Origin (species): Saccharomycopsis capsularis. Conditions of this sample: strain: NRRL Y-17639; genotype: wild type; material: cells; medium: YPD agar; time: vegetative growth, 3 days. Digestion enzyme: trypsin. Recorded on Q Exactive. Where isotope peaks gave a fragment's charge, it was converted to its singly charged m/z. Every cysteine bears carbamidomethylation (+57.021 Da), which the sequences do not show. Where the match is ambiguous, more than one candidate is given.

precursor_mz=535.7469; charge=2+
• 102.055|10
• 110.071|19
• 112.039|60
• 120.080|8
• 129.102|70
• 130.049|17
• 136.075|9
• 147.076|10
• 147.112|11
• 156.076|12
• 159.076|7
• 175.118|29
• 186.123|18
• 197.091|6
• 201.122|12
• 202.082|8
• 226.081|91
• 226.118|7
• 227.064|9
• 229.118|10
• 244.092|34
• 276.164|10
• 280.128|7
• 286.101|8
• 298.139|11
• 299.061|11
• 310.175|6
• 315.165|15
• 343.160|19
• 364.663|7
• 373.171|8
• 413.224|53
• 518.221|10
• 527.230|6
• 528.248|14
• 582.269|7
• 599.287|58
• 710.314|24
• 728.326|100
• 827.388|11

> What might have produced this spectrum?
* [+42.0106]-SNVEADHTR - secure

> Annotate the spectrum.
102.055: a1+
110.071: imm H
130.049: b1+
175.118: y1+
201.122: VE-CO internal
226.081: b2-H2O+
227.064: b2-NH3+
229.118: VE internal
244.092: b2+
276.164: y2+
315.165: a3+
343.160: b3+
364.663: y6++
413.224: y3+
527.230: prec-NH3++
528.248: y4+
582.269: y5-NH3+
599.287: y5+
710.314: y6-H2O+
728.326: y6+
827.388: y7+

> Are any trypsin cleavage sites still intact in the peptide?
None were missed.

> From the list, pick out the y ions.
y1, y2, y3, y4, y5, y6 and y7.

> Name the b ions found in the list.
b1, b2 and b3.